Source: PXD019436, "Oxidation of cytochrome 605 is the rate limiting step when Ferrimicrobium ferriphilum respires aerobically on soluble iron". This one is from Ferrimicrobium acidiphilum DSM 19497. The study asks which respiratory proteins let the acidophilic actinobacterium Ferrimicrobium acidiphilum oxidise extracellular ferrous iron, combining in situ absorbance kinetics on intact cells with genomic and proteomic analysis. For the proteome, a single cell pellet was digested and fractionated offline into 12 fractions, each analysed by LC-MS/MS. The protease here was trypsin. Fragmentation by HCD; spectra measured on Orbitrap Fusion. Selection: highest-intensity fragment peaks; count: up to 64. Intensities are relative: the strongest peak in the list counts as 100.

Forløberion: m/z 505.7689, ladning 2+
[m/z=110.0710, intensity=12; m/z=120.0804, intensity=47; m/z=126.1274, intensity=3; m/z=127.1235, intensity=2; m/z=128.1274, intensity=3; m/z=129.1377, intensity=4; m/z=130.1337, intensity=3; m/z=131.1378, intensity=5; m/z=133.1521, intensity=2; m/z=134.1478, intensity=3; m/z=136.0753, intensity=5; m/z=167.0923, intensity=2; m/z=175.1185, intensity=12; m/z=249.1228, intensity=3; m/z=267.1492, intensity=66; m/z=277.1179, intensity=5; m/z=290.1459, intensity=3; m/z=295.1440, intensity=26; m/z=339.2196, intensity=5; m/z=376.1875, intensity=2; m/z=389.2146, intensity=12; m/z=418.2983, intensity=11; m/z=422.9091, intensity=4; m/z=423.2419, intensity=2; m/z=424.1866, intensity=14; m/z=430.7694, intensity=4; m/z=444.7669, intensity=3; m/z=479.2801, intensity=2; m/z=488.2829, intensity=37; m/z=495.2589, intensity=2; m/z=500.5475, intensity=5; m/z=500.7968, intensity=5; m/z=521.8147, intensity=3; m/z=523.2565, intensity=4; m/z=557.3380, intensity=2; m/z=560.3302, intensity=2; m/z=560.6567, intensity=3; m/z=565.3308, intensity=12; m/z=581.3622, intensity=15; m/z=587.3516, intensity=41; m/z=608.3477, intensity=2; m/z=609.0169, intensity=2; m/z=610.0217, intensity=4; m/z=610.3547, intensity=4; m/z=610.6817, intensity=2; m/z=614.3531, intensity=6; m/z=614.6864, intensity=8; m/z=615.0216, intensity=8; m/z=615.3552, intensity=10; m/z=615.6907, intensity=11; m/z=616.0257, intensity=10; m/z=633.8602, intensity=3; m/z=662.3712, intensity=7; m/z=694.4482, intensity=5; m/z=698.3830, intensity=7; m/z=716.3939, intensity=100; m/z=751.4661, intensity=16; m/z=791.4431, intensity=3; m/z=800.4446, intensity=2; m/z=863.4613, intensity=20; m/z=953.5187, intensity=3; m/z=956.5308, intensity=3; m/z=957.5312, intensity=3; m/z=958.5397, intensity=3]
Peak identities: 175.1185 (y1 +R) | 290.1459 (y2 +D) | 389.2146 (y3 +V) | 488.2829 (y4 +V) | 587.3516 (y5 +V) | 716.3939 (y6 +E) | 863.4613 (y7 +F) | 295.1440 (b2 +FF) | 424.1866 (b3 +E) | 523.2565 (b4 +V) | 698.3830 (y6-18) | 267.1492 (a2) | 495.2589 (a4) | 249.1228 (int(FE-28)) | 277.1179 (int(FE)) | 376.1875 (int(FEV)) | 120.0804 (immonium F)
Candidate peptides:
1. FFEVVVDR (0.99)
Mods: none; Monoisotopic mass: 1009.5233 Da; Intensity explained: 63%; Cleavages seen: 7 of 7; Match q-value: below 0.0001; Organism: Ferrimicrobium acidiphilum